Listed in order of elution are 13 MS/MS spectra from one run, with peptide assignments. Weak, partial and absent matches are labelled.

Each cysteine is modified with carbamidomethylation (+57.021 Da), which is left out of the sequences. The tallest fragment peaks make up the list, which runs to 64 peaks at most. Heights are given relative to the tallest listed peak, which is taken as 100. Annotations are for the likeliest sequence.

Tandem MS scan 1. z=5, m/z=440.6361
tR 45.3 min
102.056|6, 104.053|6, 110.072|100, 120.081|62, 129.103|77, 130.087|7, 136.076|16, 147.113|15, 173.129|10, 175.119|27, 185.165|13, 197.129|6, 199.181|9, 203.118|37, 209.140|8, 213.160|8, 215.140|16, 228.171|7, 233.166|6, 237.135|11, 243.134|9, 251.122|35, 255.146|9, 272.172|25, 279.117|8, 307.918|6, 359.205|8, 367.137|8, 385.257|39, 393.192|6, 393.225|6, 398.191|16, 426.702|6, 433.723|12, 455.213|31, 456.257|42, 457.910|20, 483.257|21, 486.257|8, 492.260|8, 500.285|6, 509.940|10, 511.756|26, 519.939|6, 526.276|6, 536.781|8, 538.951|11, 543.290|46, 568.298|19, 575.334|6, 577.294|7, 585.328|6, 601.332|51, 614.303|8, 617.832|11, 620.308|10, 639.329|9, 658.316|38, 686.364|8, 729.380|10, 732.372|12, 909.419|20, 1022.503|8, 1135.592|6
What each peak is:
175.119 → y1
272.172 → y2
359.205 → y3
456.257 → y4
543.290 → y5
658.316 → y6
398.191 → y7 2+
426.702 → y8 2+
909.419 → y9
455.213 → y9 2+
1022.503 → y10
511.756 → y10 2+
1135.592 → y11
568.298 → y11 2+
617.832 → y12 2+
686.364 → y13 2+
457.910 → y13 3+
509.940 → y15 3+
538.951 → y16 3+
577.294 → y17 3+
620.308 → y18 3+
228.171 → b2
585.328 → b5
729.380 → b7
483.257 → b9 2+
393.225 → b11 3+
255.146 → y2-NH3
185.165 → int(VI-CO)
209.140 → int(VH-CO)
213.160 → int(VI)
215.140 → int(LE-CO)
237.135 → int(VH)
243.134 → int(LE)
367.137 → int(GGHD)
486.257 → int(KLED)
102.056 → imm(E)
110.072 → imm(H)
Hits:
#1 VKLEDSGVHVIIGGHDSPSPR (almost certain, 99%)
Chemical formula: C95H155N29O31; Precursor mass error: -0.1 ppm; Protein: Queuosine-tRNA galactosyltransferase (B3GNTL1, Q67FW5); Measured neutral mass: 2198.144 Da

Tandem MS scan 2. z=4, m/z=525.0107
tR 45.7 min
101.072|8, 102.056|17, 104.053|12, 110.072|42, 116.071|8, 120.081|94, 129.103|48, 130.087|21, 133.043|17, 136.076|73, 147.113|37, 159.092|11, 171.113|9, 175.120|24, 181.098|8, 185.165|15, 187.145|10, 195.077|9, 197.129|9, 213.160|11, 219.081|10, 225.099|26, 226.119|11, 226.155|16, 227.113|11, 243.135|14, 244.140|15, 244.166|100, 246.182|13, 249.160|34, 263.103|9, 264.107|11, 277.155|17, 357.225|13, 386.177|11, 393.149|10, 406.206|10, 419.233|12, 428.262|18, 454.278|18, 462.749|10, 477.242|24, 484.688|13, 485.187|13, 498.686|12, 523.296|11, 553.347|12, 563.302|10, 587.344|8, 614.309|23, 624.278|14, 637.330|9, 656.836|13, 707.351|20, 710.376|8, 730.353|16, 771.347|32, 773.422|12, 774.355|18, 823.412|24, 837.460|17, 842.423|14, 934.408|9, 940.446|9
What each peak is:
147.113 → y1
837.460 → y7
419.233 → y7 2+
462.749 → y8 2+
244.140 → b2
454.278 → b4
614.309 → b5
842.423 → b7
129.103 → y1-H2O
130.087 → y1-NH3
116.071 → y2-NH3 2+
227.113 → b2-NH3
101.072 → imm(Q)
102.056 → imm(E)
104.053 → imm(M)
110.072 → imm(H)
133.043 → imm(C(cam))
Hits:
#1 SRPLCLDMEASPNHLQTK (highly likely, 90%)
Chemical formula: C87H145N27O29S2; Precursor mass error: -0.3 ppm; Protein: Rap guanine nucleotide exchange factor-like 1 (RAPGEFL1, Q9UHV5); Measured neutral mass: 2096.014 Da

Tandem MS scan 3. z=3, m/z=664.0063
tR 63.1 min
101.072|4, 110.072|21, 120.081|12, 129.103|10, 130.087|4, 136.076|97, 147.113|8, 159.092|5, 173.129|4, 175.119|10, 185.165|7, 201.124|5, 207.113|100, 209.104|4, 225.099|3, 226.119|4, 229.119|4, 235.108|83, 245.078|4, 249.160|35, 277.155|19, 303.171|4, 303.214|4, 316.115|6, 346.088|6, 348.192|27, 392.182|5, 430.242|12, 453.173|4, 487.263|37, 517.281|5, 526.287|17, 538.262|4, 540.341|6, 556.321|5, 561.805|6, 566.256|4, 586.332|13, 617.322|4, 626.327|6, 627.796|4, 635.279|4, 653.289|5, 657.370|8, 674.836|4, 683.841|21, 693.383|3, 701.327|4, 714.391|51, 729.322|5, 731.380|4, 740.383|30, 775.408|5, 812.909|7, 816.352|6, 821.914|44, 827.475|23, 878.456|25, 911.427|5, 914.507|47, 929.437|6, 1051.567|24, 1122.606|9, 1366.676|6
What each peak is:
175.119 → y1
430.242 → y4
487.263 → y5
586.332 → y6
657.370 → y7
714.391 → y8
827.475 → y9
914.507 → y10
1051.567 → y11
526.287 → y11 2+
1122.606 → y12
561.805 → y12 2+
626.327 → y13 2+
1366.676 → y14
683.841 → y14 2+
740.383 → y15 2+
821.914 → y16 2+
878.456 → y17 2+
235.108 → b2
348.192 → b3
517.281 → y11-H2O 2+
617.322 → y13-H2O 2+
674.836 → y14-H2O 2+
731.380 → y15-H2O 2+
812.909 → y16-H2O 2+
207.113 → a2
173.129 → int(SI-CO)
201.124 → int(SI)
209.104 → int(AH)
225.099 → int(HS)
229.119 → int(ID)
245.078 → int(DE)
249.160 → int(YL-CO)
277.155 → int(YL)
316.115 → int(DEA)
392.182 → int(YID)
453.173 → int(DEAH)
110.072 → imm(H)
136.076 → imm(Y)
Hits:
#1 AYLYIDEAHSIGAVGPTGR (almost certain, 99%)
Chemical formula: C89H136N24O28; Precursor mass error: +0.7 ppm; Protein: Serine palmitoyltransferase 3 (SPTLC3, Q9NUV7); Measured neutral mass: 1988.997 Da

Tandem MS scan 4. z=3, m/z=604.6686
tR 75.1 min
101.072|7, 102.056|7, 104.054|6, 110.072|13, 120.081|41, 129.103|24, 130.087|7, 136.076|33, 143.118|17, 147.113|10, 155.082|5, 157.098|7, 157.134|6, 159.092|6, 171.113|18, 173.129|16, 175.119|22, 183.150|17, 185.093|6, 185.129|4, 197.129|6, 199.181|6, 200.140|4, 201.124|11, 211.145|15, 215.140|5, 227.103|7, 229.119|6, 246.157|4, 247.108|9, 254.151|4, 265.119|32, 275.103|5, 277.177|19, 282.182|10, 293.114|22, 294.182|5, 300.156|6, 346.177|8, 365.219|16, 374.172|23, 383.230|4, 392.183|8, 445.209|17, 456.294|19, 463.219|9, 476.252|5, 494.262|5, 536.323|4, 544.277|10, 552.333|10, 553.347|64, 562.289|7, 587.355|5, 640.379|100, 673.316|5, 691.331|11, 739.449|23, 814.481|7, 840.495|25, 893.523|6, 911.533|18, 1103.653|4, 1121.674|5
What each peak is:
175.119 → y1
246.157 → y2
456.294 → y4
553.347 → y5
277.177 → y5 2+
640.379 → y6
739.449 → y7
840.495 → y8
911.533 → y9
1121.674 → y11
293.114 → b2
392.183 → b3
463.219 → b4
562.289 → b5
691.331 → b6
536.323 → y5-NH3
893.523 → y9-H2O
1103.653 → y11-H2O
552.333 → y11-H2O 2+
275.103 → b2-H2O
374.172 → b3-H2O
445.209 → b4-H2O
544.277 → b5-H2O
673.316 → b6-H2O
102.056 → a1
265.119 → a2
143.118 → int(VA-CO)
157.098 → int(SP-CO)
157.134 → int(LA-CO)
171.113 → int(VA)
173.129 → int(TV-CO)
183.150 → int(PL-CO)
185.093 → int(SP)
185.129 → int(LA)
201.124 → int(TV)
211.145 → int(PL)
227.103 → int(EP)
229.119 → int(VE)
282.182 → int(PLA)
300.156 → int(AVE)
383.230 → int(PLAT)
136.076 → imm(Y)
Hits:
#1 EYVAVEPLATVSPPLAR (almost certain, 99%)
Chemical formula: C83H134N20O25; Precursor mass error: +0.6 ppm; Protein: Phospholipase D2 (PLD2, O14939); Measured neutral mass: 1810.984 Da

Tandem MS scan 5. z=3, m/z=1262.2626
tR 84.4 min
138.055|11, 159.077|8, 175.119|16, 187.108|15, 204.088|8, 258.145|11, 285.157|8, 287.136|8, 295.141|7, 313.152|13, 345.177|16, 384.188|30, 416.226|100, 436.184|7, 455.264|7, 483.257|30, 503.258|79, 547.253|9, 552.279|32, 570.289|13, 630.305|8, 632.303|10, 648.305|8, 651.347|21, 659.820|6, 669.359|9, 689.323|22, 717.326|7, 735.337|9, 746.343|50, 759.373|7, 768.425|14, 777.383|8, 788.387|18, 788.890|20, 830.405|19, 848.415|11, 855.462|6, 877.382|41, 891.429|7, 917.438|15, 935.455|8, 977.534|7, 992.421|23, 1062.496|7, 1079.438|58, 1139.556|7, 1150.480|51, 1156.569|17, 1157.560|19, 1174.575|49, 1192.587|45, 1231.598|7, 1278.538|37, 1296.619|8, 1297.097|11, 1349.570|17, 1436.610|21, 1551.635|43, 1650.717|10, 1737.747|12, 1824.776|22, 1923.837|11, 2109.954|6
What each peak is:
175.119 → y1
416.226 → y4
503.258 → y5
632.303 → y6
689.323 → y7
746.343 → y8
877.382 → y9
992.421 → y10
1079.438 → y11
1150.480 → y12
1278.538 → y13
1349.570 → y14
1436.610 → y15
1551.635 → y16
1650.717 → y17
1737.747 → y18
1824.776 → y19
1923.837 → y20
2109.954 → y22
159.077 → b2
258.145 → b3
345.177 → b4
630.305 → b7
777.383 → b8
891.429 → b9
1192.587 → b12
759.373 → b8-H2O
1174.575 → b12-H2O
187.108 → int(VS)
285.157 → int(NAV)
287.136 → int(TNA)
295.141 → int(PTN-H2O)
313.152 → int(PTN)
384.188 → int(PTNA)
483.257 → int(PTNAV)
547.253 → int(PSTFN)
570.289 → int(PTNAVS)
Hits:
#1 SAVSPSTFNTSIPTNAVSVVSSVDSAQASDMGGESPGSR as its M+1 isotope (highly likely, 85%)
Chemical formula: C155H251N45O63S; Protein: Lipopolysaccharide-responsive and beige-like anchor protein (LRBA, P50851); Measured neutral mass: 3783.766 Da (M+1 peak)

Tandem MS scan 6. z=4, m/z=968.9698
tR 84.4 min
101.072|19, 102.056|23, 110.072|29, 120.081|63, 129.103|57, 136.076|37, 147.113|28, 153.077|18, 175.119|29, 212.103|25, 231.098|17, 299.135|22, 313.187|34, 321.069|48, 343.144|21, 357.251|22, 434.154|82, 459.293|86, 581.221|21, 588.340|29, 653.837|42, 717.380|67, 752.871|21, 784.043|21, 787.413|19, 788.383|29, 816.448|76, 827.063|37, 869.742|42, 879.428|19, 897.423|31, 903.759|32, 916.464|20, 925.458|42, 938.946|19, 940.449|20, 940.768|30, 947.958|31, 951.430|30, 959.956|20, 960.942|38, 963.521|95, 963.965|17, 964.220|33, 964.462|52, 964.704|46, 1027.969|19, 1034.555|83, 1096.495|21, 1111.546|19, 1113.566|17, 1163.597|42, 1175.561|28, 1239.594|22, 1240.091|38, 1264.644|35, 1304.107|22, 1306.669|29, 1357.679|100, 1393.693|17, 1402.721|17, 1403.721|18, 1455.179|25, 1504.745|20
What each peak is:
147.113 → y1
459.293 → y4
588.340 → y5
717.380 → y6
816.448 → y7
963.521 → y8
1034.555 → y9
1163.597 → y10
1264.644 → y11
1393.693 → y12
1027.969 → y18 2+
1096.495 → y19 2+
1239.594 → y32 3+
129.103 → y1-H2O
752.871 → y13-NH3 2+
964.462 → precursor-H2O 4+
964.704 → precursor-NH3 4+
212.103 → int(NP)
231.098 → int(ET)
313.187 → int(PSK)
101.072 → imm(Q)
102.056 → imm(E)
110.072 → imm(H)
120.081 → imm(F)
136.076 → imm(Y)
Hits:
#1 [+42.0106]-NGSFWRPPPLNPYLHGMSEEQETEAFVEEPSKK (highly likely, 90%)
Chemical formula: C174H254N44O55S; Precursor mass error: +9.0 ppm; Protein: U2 snRNP-associated SURP motif-containing protein (U2SURP, O15042); Measured neutral mass: 3871.850 Da

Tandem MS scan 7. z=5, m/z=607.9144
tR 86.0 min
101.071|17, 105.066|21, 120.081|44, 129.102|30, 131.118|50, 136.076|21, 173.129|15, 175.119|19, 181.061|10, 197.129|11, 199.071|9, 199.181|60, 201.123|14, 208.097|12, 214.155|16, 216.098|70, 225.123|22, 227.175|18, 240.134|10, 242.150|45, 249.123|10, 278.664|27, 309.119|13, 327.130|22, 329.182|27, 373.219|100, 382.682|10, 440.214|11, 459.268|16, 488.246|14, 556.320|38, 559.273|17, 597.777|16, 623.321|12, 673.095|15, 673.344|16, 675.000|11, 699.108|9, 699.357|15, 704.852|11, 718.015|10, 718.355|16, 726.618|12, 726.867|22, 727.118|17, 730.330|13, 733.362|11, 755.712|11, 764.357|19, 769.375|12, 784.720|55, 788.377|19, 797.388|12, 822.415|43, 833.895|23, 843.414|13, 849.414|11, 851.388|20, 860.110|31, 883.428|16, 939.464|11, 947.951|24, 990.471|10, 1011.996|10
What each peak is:
175.119 → y1
373.219 → y3
488.246 → y4
559.273 → y9 2+
623.321 → y10 2+
704.852 → y11 2+
769.375 → y12 2+
833.895 → y13 2+
883.428 → y14 2+
947.951 → y15 2+
1011.996 → y16 2+
675.000 → y16 3+
718.015 → y17 3+
755.712 → y18 3+
784.720 → y19 3+
822.415 → y20 3+
860.110 → y21 3+
242.150 → b2
329.182 → b3
225.123 → b2-NH3
440.214 → b4-NH3
214.155 → a2
173.129 → int(LS-CO)
199.181 → int(LL-CO)
201.123 → int(LS)
216.098 → int(QS)
227.175 → int(LL)
101.071 → imm(Q)
120.081 → imm(F)
136.076 → imm(Y)
718.355 → y17 3+ isotope
Hits:
#1 LQSQLLSLEKEVEEYKNFRPDDPTR as its M+1 isotope (more likely than not, 75%)
#2 LQSQ[+0.9840]LLSLEKEVEEYKNFRPDDPTR (less likely, 15%)
The extra dalton could be deamidation or an isotope peak.
Protein: Dynamin-2 (DNM2, P50570); Measured neutral mass: 3034.536 Da (M+1 peak)

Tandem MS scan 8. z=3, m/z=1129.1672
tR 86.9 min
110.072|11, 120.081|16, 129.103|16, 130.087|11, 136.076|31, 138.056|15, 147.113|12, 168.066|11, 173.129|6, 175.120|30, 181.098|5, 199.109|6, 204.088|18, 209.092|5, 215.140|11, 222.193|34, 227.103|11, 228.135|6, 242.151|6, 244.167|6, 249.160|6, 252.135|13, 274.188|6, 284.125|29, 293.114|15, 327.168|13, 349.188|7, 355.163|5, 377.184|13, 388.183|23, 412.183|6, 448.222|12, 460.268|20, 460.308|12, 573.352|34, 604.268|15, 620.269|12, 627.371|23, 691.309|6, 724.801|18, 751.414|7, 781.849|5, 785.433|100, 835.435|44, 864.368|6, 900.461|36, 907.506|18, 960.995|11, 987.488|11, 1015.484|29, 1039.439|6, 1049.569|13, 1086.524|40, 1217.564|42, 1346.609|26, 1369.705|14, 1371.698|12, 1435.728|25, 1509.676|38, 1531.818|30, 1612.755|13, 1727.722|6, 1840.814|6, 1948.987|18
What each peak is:
175.120 → y1
274.188 → y2
460.268 → y3
573.352 → y4
785.433 → y6
900.461 → y7
1015.484 → y8
1086.524 → y9
1217.564 → y10
1346.609 → y11
1509.676 → y12
227.103 → b2
209.092 → b2-H2O
377.184 → b4-H2O
448.222 → b5-H2O
620.269 → b7-H2O
691.309 → b8-H2O
199.109 → a2
284.125 → int(PAD)
293.114 → int(YE)
355.163 → int(APAD)
412.183 → int(PADGA)
110.072 → imm(H)
136.076 → imm(Y)
Hits:
#1 EPAPADGAALEHSEEDGSIYEMADDPDIWVR (highly likely, 90%)
Chemical formula: C145H213N37O55S; Precursor mass error: +2.0 ppm; Protein: Rho guanine nucleotide exchange factor 10-like protein (ARHGEF10L, Q9HCE6); Measured neutral mass: 3384.480 Da

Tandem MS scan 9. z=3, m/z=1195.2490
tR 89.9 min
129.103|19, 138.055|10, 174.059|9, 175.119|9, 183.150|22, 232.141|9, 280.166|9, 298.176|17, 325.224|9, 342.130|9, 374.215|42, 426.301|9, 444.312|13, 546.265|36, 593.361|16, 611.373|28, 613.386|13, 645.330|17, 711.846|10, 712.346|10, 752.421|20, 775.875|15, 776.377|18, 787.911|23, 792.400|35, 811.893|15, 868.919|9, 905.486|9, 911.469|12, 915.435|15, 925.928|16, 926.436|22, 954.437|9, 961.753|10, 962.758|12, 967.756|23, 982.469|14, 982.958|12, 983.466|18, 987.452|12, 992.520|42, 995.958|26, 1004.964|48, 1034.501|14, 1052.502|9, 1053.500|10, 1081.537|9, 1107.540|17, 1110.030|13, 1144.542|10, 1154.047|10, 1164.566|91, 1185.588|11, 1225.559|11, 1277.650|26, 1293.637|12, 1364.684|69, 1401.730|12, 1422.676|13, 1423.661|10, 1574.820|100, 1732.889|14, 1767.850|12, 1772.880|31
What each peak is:
175.119 → y1
232.141 → y2
374.215 → y4
546.265 → y6
645.330 → y7
792.400 → y8
905.486 → y9
992.520 → y10
1107.540 → y11
1164.566 → y12
1277.650 → y13
1364.684 → y14
1574.820 → y16
787.911 → y16 2+
1732.889 → y18
325.224 → b3
915.435 → b8
1052.502 → b9
1293.637 → b11
1422.676 → b12
711.846 → b12 2+
775.875 → b13 2+
925.928 → b16 2+
954.437 → b17 2+
1004.964 → b18 2+
1053.500 → b19 2+
1110.030 → b20 2+
995.958 → b18-H2O 2+
1144.542 → b21-H2O 2+
280.166 → int(PVT-H2O)
298.176 → int(PVT)
712.346 → b12 2+ isotope
776.377 → b13 2+ isotope
926.436 → b16 2+ isotope
Hits:
#1 KPVTGMWDHLQEQANDGTPISIGDSIFVGDAAGR as its M+1 isotope (highly likely, 90%)
Chemical formula: C155H240N44O52S; Protein: Bifunctional polynucleotide phosphatase/kinase (PNKP, Q96T60); Measured neutral mass: 3582.725 Da (M+1 peak)

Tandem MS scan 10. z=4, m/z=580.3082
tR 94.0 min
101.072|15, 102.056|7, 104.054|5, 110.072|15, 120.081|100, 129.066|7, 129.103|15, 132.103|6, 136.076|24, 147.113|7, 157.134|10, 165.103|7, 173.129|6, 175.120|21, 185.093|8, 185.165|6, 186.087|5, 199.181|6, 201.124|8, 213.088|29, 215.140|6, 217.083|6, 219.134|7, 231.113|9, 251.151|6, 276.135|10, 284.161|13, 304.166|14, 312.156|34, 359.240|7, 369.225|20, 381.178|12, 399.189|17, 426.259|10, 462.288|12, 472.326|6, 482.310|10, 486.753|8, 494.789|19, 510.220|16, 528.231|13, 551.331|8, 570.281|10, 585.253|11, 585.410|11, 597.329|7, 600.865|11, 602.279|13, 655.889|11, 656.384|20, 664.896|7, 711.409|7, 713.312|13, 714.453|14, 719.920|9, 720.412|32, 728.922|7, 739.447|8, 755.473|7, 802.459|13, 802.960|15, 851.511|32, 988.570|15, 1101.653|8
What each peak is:
175.120 → y1
359.240 → y3
472.326 → y4
585.410 → y5
714.453 → y6
851.511 → y7
426.259 → y7 2+
988.570 → y8
494.789 → y8 2+
1101.653 → y9
551.331 → y9 2+
600.865 → y10 2+
664.896 → y11 2+
728.922 → y12 2+
802.459 → y13 2+
655.889 → y11-H2O 2+
656.384 → y11-NH3 2+
719.920 → y12-H2O 2+
720.412 → y12-NH3 2+
186.087 → int(GQ)
217.083 → int(SE)
251.151 → int(LH)
276.135 → int(QF)
101.072 → imm(Q)
102.056 → imm(E)
110.072 → imm(H)
120.081 → imm(F)
802.960 → y13 2+ isotope
Hits:
#1 [+42.0106]-DGVSEGQFQQVLHHELLAIR (highly likely, 90%)
Chemical formula: C102H160N30O32; Precursor mass error: +9.6 ppm; Protein: Protein argonaute-2 (AGO2, Q9UKV8); Measured neutral mass: 2317.204 Da

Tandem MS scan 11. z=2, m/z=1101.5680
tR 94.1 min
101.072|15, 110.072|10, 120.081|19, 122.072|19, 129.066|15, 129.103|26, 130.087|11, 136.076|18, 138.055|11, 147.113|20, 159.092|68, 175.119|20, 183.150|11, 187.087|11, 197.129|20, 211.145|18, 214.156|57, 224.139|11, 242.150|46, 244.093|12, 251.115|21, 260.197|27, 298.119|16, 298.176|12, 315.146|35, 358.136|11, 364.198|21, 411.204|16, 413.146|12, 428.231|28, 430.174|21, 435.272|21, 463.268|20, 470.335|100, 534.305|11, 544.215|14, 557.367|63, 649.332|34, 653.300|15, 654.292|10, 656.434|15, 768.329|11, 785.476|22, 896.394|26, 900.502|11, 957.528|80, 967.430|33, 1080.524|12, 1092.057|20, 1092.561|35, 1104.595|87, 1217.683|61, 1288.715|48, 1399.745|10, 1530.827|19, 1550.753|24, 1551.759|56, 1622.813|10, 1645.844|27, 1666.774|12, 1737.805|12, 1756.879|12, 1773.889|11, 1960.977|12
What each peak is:
147.113 → y1
260.197 → y2
470.335 → y4
557.367 → y5
656.434 → y6
785.476 → y7
900.502 → y8
957.528 → y9
1104.595 → y10
1217.683 → y11
1288.715 → y12
1530.827 → y14
1645.844 → y15
242.150 → b2
428.231 → b3
129.103 → y1-H2O
130.087 → y1-NH3
1399.745 → y13-NH3
1756.879 → y16-NH3
224.139 → b2-H2O
411.204 → b3-NH3
653.300 → b5-H2O
654.292 → b5-NH3
768.329 → b6-NH3
896.394 → b7-NH3
967.430 → b8-NH3
101.072 → a1
214.156 → a2
1092.057 → precursor-H2O 2+
1092.561 → precursor-NH3 2+
183.150 → int(PL-CO)
211.145 → int(PL)
244.093 → int(QD)
298.176 → int(SPL)
315.146 → int(WQ)
358.136 → int(QDN)
430.174 → int(WQD)
544.215 → int(WQDN)
120.081 → imm(F)
159.092 → imm(W)
Hits:
#1 QIWQDNQALFGDEVSPLLK as its M+1 isotope (highly likely, 90%)
Chemical formula: C100H153N25O31; Protein: Negative elongation factor B (NELFB, Q8WX92); Measured neutral mass: 2201.121 Da (M+1 peak)

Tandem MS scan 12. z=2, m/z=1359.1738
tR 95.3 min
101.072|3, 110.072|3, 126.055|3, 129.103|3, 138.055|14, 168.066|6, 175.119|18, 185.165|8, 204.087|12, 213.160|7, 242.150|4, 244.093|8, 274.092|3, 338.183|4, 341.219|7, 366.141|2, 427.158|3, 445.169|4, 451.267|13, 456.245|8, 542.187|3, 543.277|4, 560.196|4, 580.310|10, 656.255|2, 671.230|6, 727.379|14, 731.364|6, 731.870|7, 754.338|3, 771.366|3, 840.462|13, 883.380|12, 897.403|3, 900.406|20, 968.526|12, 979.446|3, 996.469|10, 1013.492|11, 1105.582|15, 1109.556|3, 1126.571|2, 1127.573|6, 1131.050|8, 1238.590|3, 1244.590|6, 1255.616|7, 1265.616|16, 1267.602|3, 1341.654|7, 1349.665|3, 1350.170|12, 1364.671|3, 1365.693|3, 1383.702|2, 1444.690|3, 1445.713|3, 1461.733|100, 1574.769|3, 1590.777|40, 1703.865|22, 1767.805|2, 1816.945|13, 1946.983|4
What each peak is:
175.119 → y1
338.183 → y2
451.267 → y3
580.310 → y4
727.379 → y5
840.462 → y6
968.526 → y7
1105.582 → y8
1265.616 → y9
1364.671 → y10
1461.733 → y11
731.364 → y11 2+
1590.777 → y12
1703.865 → y13
1816.945 → y14
1131.050 → y18 2+
213.160 → b2
341.219 → b3
456.245 → b4
543.277 → b5
771.366 → b7
900.406 → b8
1013.492 → b9
1126.571 → b10
1255.616 → b11
754.338 → b7-NH3
883.380 → b8-NH3
996.469 → b9-NH3
1109.556 → b10-NH3
1238.590 → b11-NH3
185.165 → a2
1349.665 → precursor-H2O 2+
1350.170 → precursor-NH3 2+
242.150 → int(IQ)
244.093 → int(QD)
445.169 → int(QDSN)
101.072 → imm(Q)
110.072 → imm(H)
731.870 → y11 2+ isotope
1127.573 → b10 isotope
Hits:
#1 VIQDSNNELLEPVCHQLFELYR as its M+1 isotope (highly likely, 90%)
Chemical formula: C120H186N32O38S; Protein: Hyccin 2 (HYCC2, Q8IXS8); Measured neutral mass: 2716.333 Da (M+1 peak)

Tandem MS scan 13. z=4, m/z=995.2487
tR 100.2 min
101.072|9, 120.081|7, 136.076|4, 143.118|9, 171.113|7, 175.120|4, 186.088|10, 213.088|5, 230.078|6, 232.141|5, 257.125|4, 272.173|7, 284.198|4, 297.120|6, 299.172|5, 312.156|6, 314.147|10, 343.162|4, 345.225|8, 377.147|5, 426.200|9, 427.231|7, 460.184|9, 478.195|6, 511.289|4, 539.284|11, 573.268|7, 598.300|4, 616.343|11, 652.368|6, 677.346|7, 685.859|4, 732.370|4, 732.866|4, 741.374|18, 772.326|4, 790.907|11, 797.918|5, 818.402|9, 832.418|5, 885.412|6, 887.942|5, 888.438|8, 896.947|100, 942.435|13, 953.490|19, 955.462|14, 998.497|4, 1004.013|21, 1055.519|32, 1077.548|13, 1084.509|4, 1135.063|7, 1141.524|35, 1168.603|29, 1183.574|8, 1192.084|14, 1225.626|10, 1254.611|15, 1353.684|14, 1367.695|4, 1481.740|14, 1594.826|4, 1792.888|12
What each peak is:
175.120 → y1
232.141 → y2
345.225 → y3
616.343 → y6
818.402 → y8
955.462 → y9
1084.509 → y10
1141.524 → y11
1254.611 → y12
1367.695 → y13
790.907 → y15 2+
1792.888 → y17
896.947 → y17 2+
598.300 → y17 3+
953.490 → y18 2+
1004.013 → y19 2+
1077.548 → y20 2+
1135.063 → y21 2+
1192.084 → y22 2+
171.113 → b2
284.198 → b3
942.435 → b8
1055.519 → b9
1168.603 → b10
1225.626 → b11
1353.684 → b12
677.346 → b12 2+
1481.740 → b13
741.374 → b13 2+
1594.826 → b14
797.918 → b14 2+
887.942 → y17-H2O 2+
888.438 → y17-NH3 2+
1183.574 → y22-NH3 2+
732.370 → b13-H2O 2+
732.866 → b13-NH3 2+
143.118 → a2
186.088 → int(GQ)
213.088 → int(PD)
230.078 → int(ND)
257.125 → int(QQ)
299.172 → int(LGQ)
312.156 → int(PDV)
314.147 → int(GQQ)
343.162 → int(IND)
377.147 → int(NDF)
426.200 → int(PDVN)
427.231 → int(LGQQ)
478.195 → int(NDFT)
539.284 → int(PDVNL)
652.368 → int(PDVNLI)
101.072 → imm(Q)
120.081 → imm(F)
136.076 → imm(Y)
Hits:
#1 GILDYNHEILGQQINDFTLPDVNLIGEHSDAAELGR as its M+1 isotope (highly likely, 90%)
Chemical formula: C174H270N48O59; Protein: Protein Hook homolog 3 (HOOK3, Q86VS8); Measured neutral mass: 3976.966 Da (M+1 peak)

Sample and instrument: This one is from Homo sapiens. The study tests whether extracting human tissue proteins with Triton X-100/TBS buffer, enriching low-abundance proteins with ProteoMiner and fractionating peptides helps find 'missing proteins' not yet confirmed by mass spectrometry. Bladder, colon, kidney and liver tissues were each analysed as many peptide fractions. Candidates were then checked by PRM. The peptides come from proteins digested with trypsin. Spectra were acquired by HCD fragmentation.